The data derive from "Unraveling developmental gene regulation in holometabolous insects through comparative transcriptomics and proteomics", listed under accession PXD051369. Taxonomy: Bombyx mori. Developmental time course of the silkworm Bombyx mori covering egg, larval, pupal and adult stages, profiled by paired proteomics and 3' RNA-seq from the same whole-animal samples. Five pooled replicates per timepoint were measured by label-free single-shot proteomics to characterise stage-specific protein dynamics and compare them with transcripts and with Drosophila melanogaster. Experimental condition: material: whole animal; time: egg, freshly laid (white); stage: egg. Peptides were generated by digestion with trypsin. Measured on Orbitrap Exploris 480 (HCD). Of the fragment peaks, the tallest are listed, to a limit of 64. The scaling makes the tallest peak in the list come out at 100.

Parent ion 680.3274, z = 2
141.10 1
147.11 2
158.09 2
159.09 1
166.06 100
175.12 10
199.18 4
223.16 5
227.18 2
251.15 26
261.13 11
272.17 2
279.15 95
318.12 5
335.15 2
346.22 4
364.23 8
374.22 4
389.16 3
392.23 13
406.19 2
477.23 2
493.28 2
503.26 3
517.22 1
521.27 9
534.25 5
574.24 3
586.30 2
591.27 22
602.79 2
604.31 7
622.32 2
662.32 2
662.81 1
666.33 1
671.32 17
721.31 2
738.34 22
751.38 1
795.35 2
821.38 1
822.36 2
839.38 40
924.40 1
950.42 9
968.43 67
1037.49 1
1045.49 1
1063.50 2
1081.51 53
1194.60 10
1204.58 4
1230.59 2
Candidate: (fo)-HLIETFGGAAC(cam)R (prob. 90%)
Elemental formula: C58H90N18O18S | Monoisotopic mass: 1358.6401 Da | Intensity explained: 94% | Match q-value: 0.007 | Species: Bombyx mori
Peak assignments:
m/z 175.12: y1 +R
m/z 335.15: y2 +C(cam)
m/z 406.19: y3 +A
m/z 477.23: y4 +A
m/z 534.25: y5 +G
m/z 591.27: y6 +G
m/z 738.34: y7 +F
m/z 839.38: y8 +T
m/z 968.43: y9 +E
m/z 1081.51: y10 +I
m/z 1194.60: y11 +L
m/z 166.06: b1 +(fo)-H
m/z 279.15: b2 +L
m/z 392.23: b3 +I
m/z 521.27: b4 +E
m/z 622.32: b5 +T
m/z 158.09: y1-NH3
m/z 318.12: y2-NH3
m/z 389.16: y3-NH3
m/z 517.22: y5-NH3
m/z 574.24: y6-NH3
m/z 721.31: y7-NH3
m/z 821.38: y8-H2O
m/z 822.36: y8-NH3
m/z 950.42: y9-H2O
m/z 1063.50: y10-H2O
m/z 261.13: b2-H2O
m/z 374.22: b3-H2O
m/z 503.26: b4-H2O
m/z 604.31: b5-H2O
m/z 751.38: b6-H2O
m/z 251.15: a2
m/z 364.23: a3
m/z 493.28: a4
m/z 671.32: prec-H2O(2+)
m/z 199.18: internal LI-CO
m/z 227.18: internal LI